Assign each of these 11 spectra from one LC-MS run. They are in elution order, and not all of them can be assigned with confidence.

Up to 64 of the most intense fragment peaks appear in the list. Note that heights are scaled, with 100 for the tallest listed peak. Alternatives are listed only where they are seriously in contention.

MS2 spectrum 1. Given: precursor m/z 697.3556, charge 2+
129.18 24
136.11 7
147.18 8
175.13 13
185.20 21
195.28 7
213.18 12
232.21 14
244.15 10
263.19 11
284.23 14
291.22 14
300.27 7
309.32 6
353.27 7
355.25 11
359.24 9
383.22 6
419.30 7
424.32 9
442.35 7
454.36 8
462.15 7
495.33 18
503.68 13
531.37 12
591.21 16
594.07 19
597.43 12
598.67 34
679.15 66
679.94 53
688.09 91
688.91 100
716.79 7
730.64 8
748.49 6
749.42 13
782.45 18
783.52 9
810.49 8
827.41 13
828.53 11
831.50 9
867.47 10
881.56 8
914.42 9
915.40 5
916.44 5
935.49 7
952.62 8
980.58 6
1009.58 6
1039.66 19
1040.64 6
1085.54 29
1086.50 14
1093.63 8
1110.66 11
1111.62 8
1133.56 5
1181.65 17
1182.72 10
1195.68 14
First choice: (ac)-AVAASAVHPASEGGK
Posterior probability: 75%
Competing matches: none of these (prob. 25%)
Annotated peaks:
y1-18	129.18
y1	147.18
a2	185.20
b2-18	195.28
b2	213.18
y3-17	244.15
b3	284.23
b4	355.25
b5-18	424.32
b5	442.35
b6-18	495.33
y6-17	531.37
precursor-18(2+)	688.09
b8	749.42
y8	782.45
y8 13C	783.52
y9	881.56
y10-17	935.49
y10	952.62
y11	1039.66
y11 13C	1040.64
y12-17	1093.63
y12	1110.66
y12 13C	1111.62
b12	1133.56
y13	1181.65
y13 13C	1182.72

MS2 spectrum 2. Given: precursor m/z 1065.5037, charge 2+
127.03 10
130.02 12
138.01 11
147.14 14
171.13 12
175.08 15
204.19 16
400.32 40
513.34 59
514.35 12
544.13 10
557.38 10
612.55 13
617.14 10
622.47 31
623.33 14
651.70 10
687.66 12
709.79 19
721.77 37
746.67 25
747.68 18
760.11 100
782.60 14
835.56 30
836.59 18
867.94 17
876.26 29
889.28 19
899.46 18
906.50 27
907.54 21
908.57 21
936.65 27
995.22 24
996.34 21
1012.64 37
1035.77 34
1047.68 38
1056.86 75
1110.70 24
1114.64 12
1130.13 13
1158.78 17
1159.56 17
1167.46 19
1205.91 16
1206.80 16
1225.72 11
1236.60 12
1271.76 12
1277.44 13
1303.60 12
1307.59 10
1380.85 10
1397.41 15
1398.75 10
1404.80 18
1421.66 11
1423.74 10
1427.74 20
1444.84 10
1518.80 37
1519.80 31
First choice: (ac)-LEDIVPSSHNC(cam)DVPHVNR
Posterior probability: 85%
Competing matches: none of these (prob. 15%)
PTMs: acetylation on the N-terminus and carbamidomethylation on C11
Formula: C89H140N28O31S
Bonds covered: 8 of 17
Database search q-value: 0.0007
Annotated peaks:
y1	175.08
b3	400.32
b4	513.34
b4 13C	514.35
b5	612.55
y5	622.47
y5 13C	623.33
y6	721.77
y13(2+)	760.11
precursor-18(2+)	1056.86
y9	1110.70
y12-17	1404.80
y12	1421.66
y13	1518.80
y13 13C	1519.80

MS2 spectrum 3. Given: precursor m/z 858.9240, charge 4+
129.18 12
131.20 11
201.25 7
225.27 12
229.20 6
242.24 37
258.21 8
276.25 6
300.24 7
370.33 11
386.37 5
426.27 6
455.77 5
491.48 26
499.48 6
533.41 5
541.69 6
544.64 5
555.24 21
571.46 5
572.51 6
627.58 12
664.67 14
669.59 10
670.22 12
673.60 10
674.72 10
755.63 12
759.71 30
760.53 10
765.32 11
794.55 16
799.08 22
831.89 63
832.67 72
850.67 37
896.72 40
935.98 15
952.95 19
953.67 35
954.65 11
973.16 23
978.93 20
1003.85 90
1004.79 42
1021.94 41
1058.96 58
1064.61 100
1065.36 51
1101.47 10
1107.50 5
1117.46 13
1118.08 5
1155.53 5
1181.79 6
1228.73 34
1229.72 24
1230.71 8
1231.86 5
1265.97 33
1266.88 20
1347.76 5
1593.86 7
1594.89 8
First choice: LQQEQFKPAEQ(deam)VTLEPFERDHAC(cam)VVGGYR
Posterior probability: 55%
Competing matches: LQQEQFKPAEQVTLEPFERDHAC(cam)VVGGYR picked at isotope +1 (prob. 25%); none of these (prob. 20%)
Either deamidation, or the instrument picked a heavier isotope.
Annotated peaks for the first candidate:
b2	242.24
y5(2+)	276.25
b3	370.33
b4	499.48
y5-18	533.41
y14(3+)	555.24
b11(2+)	664.67
y17(3+)	669.59
b13(2+)	765.32
y14(2+)	831.89
y15(2+)	896.72
y16(2+)	952.95
y25(3+)	978.93
y17(2+)	1003.85
y26(3+)	1021.94
y27(3+)	1064.61
y28(3+)	1107.50
y19(2+)	1117.46
y22(2+)	1265.97

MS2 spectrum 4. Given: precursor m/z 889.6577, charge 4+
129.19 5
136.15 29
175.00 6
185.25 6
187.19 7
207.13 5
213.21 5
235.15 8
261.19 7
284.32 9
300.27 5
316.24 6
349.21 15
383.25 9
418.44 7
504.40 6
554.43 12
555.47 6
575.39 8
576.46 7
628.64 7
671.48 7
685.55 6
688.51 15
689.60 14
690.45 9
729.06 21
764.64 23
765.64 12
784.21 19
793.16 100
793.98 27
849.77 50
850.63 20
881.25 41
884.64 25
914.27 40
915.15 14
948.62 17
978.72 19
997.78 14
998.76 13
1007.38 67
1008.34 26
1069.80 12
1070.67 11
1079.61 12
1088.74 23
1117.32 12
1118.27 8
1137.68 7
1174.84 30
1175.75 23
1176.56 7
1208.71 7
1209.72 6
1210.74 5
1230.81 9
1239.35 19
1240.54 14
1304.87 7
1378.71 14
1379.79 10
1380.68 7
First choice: YANPEIM(ox)IMENGYGEELGASDSVAVGTADHN(deam)RK
Posterior probability: 55%
Competing matches: YANPEIMIM(ox)ENGYGEELGASDSVAVGTADHN(deam)RK (prob. 25%); YANPEIM(ox)IMEN(deam)GYGEELGASDSVAVGTADHNRK (prob. 5%); none of these (prob. 15%)
The fragments leave the site open.
Annotated peaks for the first candidate:
y1-18	129.19
Y immonium	136.15
a2	207.13
b2	235.15
b3	349.21
y3	418.44
b5	575.39
y12(2+)	628.64
b6-17	671.48
b6	688.51
y16(2+)	793.16
y17(2+)	849.77
y18(2+)	914.27
b8	948.62
y20(2+)	1007.38
y10	1069.80
b9	1079.61
y23(2+)	1174.84
b10	1208.71
b10 13C	1209.72
y24(2+)	1239.35

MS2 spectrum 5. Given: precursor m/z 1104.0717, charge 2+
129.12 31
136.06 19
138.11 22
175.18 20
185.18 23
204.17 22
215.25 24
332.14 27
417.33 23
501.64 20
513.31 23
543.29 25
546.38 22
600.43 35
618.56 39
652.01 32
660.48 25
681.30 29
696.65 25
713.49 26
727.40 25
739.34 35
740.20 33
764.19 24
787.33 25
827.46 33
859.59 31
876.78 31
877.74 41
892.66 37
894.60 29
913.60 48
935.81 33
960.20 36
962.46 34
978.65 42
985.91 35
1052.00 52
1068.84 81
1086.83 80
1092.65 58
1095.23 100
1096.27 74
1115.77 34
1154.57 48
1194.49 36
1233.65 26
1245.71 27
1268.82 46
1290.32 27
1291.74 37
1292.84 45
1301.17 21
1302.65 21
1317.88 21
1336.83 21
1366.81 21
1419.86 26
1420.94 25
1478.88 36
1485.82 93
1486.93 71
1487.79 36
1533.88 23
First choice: STVEKELQSIISSSGNGSLNR picked at isotope +1
Posterior probability: 90%
Competing matches: STVEKELQSIISSSGN(deam)GSLNR (prob. 5%)
Either deamidation, or the instrument picked a heavier isotope.
PTMs: none
Formula: C90H156N28O36
Bonds covered: 10 of 20
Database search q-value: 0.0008
Annotated peaks for the first candidate:
y1	175.18
b4	417.33
y5	546.38
y6	660.48
b7 or y8-17	787.33
b17(2+)	859.59
y18(2+)	960.20
y10	978.65
b10	1115.77
y13	1291.74
y14	1419.86
y14 13C	1420.94

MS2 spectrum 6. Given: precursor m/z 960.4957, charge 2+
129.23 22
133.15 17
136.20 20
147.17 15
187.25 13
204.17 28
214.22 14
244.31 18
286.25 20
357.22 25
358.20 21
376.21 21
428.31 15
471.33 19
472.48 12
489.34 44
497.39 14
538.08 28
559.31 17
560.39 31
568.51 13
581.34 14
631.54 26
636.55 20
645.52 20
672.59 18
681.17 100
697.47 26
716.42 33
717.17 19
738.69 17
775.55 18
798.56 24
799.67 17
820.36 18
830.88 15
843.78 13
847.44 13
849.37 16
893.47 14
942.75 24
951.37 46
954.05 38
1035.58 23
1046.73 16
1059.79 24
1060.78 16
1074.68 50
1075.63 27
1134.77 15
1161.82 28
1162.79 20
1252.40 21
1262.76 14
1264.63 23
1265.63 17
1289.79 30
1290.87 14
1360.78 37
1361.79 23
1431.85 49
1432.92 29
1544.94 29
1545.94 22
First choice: RVQLAETYLSQAALGDAN
Posterior probability: 99%
PTMs: none
Formula: C82H134N24O29
Bonds covered: 12 of 17
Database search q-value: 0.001
Annotated peaks:
a1	129.23
y1	133.15
Y immonium	136.20
y2-17	187.25
y2	204.17
y4	376.21
y5-18	471.33
y5	489.34
b4	497.39
b9(2+)	538.08
y6	560.39
b5	568.51
y7	631.54
b11(2+)	645.52
b12(2+)	681.17
b6	697.47
b13(2+)	716.42
b7	798.56
precursor-18(2+)	951.37
a9	1046.73
b9	1074.68
b9 13C	1075.63
b10	1161.82
b10 13C	1162.79
b11	1289.79
b11 13C	1290.87
b12	1360.78
b12 13C	1361.79
b13	1431.85
b13 13C	1432.92
b14	1544.94
b14 13C	1545.94

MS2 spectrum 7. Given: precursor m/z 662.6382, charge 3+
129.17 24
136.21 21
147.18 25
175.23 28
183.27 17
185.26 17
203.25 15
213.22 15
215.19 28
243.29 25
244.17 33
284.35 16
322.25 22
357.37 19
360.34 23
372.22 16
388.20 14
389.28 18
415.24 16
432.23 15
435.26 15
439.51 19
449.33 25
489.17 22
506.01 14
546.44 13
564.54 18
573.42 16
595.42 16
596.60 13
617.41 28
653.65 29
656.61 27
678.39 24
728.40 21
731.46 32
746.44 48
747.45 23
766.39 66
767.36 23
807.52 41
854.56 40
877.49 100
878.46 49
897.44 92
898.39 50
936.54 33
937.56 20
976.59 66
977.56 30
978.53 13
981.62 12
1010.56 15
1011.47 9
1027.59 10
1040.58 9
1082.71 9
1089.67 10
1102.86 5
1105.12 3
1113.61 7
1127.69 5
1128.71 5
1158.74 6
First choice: (ac)-LM(ox)EYGNMLVMEQENVK
Posterior probability: 70%
Competing matches: none of these (prob. 30%)
Annotated peaks:
y1-18	129.17
Y immonium	136.21
y1	147.18
y3	360.34
b3	432.23
y7(2+)	439.51
y8(2+) or y4	489.17
b8(2+)	506.01
b9-18(2+)	546.44
b4	595.42
y5	617.41
y6-18	728.40
y6	746.44
y6 13C	747.45
b6	766.39
b6 13C	767.36
y7	877.49
y7 13C	878.46
b7	897.44
b7 13C	898.39
y8	976.59
y8 13C	977.56
b8	1010.56
b8 13C	1011.47
y9	1089.67

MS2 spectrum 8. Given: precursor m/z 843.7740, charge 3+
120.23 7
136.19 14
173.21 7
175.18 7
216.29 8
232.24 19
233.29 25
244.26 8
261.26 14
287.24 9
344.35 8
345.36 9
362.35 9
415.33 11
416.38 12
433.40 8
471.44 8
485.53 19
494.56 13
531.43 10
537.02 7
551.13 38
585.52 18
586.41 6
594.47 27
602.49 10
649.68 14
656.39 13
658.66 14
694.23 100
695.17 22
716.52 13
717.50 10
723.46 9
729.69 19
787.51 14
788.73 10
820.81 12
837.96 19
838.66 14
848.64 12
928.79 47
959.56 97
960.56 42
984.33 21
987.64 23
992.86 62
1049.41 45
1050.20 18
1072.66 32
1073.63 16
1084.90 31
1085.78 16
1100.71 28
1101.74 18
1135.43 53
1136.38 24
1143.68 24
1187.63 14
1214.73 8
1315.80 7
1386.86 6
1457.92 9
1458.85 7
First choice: unknown

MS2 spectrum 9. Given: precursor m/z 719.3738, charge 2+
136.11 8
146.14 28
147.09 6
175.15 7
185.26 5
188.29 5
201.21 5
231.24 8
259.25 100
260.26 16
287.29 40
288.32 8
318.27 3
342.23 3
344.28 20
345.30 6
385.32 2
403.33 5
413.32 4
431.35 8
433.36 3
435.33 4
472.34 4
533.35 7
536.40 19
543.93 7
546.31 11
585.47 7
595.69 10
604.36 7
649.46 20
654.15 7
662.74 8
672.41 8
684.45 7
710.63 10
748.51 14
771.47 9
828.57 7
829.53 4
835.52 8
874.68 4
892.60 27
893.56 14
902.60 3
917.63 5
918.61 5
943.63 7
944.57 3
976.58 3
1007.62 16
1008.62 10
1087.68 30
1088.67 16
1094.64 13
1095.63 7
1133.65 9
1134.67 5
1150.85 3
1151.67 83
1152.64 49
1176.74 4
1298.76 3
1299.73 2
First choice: (+26)-IFGSDGSVITM(ox)LR
Posterior probability: 60%
Competing matches: none of these (prob. 40%)
Annotated peaks:
y1	175.15
a2	259.25
b2	287.29
y2	288.32
b3	344.28
a4	403.33
b4-18	413.32
b4	431.35
y3	435.33
y4	536.40
b5	546.31
b6-18	585.47
y5	649.46
b7-18	672.41
precursor-18(2+)	710.63
y6	748.51
b8-18	771.47
y7	835.52
y8	892.60
y8 13C	893.56
b9	902.60
y9	1007.62
y9 13C	1008.62
y10	1094.64
y10 13C	1095.63
y11-18	1133.65
y11	1151.67
y11 13C	1152.64
y12	1298.76
y12 13C	1299.73

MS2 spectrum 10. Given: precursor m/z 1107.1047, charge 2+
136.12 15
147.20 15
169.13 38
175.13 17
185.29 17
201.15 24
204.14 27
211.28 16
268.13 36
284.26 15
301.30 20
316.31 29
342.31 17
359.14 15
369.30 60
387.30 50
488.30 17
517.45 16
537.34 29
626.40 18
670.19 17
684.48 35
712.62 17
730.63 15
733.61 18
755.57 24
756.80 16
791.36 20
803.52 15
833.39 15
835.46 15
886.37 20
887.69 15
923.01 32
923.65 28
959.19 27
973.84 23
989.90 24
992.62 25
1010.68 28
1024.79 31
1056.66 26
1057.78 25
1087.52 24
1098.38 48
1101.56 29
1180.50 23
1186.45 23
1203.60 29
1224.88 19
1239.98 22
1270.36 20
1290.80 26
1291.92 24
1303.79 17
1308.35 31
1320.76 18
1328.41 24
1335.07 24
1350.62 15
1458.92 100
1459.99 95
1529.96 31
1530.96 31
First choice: (+26)-AAVTPAFAPAYAGINGLGVSLAR
Posterior probability: 90%
PTMs: an acetaldehyde adduct on the N-terminus
Bonds covered: 9 of 22
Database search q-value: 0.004
Annotated peaks:
Y immonium	136.12
b2	169.13
y1	175.13
b3	268.13
y3-17	342.31
b4	369.30
b6	537.34
b7	684.48
b8	755.57
y19(2+)	923.01
b10	923.65
y20(2+)	973.84
y11	1056.66
precursor-18(2+)	1098.38
y13	1290.80
y13 13C	1291.92
y15	1458.92
y15 13C	1459.99
y16	1529.96
y16 13C	1530.96

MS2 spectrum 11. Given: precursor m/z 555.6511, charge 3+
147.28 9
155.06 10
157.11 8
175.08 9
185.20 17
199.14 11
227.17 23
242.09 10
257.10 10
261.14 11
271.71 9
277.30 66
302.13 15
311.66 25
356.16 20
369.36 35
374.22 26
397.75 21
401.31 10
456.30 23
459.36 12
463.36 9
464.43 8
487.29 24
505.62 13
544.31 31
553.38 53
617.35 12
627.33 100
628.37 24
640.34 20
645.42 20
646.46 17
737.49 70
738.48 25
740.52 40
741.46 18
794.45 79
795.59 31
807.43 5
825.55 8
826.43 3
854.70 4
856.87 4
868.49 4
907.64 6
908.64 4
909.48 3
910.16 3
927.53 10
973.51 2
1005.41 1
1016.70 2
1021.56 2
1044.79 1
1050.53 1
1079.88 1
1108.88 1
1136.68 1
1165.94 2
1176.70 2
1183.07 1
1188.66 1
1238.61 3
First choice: (+26)-ISFLGTLIGPSPPSPR
Posterior probability: 85%
Competing matches: none of these (prob. 15%)
PTMs: an acetaldehyde adduct on the N-terminus
Bonds covered: 12 of 15
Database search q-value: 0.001
Annotated peaks:
y1-18	157.11
y1	175.08
a2	199.14
b2	227.17
y5(2+)	277.30
b3-18	356.16
y7(2+)	369.36
b3	374.22
y8(2+)	397.75
y4	456.30
a4	459.36
b4	487.29
b5	544.31
y5	553.38
a6	617.35
b6-18	627.33
b6-18 13C	628.37
y6	640.34
b6	645.42
y7	737.49
y7 13C	738.48
b7-18	740.52
b7-18 13C	741.46
y8	794.45
y8 13C	795.59
y9	907.64
y9 13C	908.64

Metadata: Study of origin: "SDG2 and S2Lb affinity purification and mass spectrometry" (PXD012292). Source organism: Arabidopsis thaliana. Conditions of this sample: material: seedlings; time: 10 days old. Proteins were subjected to digestion with trypsin. Acquired on Orbitrap Fusion. MS2 resolution: low (0.5 m/z tolerance).